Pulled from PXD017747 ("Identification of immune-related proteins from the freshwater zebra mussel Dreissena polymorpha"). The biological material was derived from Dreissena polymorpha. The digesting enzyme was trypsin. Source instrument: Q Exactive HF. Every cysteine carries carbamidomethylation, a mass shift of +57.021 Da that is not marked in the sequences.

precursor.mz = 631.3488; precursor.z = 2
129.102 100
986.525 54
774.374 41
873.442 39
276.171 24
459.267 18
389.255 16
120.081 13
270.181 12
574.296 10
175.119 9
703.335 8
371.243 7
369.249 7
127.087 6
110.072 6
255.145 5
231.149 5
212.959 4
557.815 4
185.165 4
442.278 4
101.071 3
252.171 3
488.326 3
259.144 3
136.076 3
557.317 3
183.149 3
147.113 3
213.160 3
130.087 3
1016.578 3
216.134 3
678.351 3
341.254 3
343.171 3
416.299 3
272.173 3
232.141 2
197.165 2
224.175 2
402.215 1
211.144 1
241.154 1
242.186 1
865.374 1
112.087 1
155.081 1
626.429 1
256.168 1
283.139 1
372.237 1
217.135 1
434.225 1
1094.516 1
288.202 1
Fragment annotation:
- y1 +R, 175.119
- y2 +G, 232.141
- y4 +VQ, 459.267
- y5 +D, 574.296
- y6 +E, 703.335
- y7 +A, 774.374
- y8 +V, 873.442
- y9 +L, 986.525
- y10^2 +K, 557.815
- b2 +FK, 276.171
- b3 +L, 389.255
- b4 +V, 488.326
- b7^2 +AED, 402.215
- y3-NH3, 343.171
- b2-NH3, 259.144
- b3-H2O, 371.243
- internal LV-CO, 185.165
- internal LV, 213.160
- internal KL, 242.186
- internal KLV, 341.254
- imm Q, 101.071
- imm R-NH3, 112.087
- imm F, 120.081
Possible sequences:
#1 FKLVAEDVQGR (prob. 99%)
Modified residues: none; Formula: C56H92N16O17; Monoisotopic mass: 1260.6826 Da; Error: +0.3 ppm; Protein match: Small ribosomal subunit protein eS1 (DPMN_115966, A0A9D4KNV9); Location: 84-94; Order not fixed by the main ion series: V8-Q9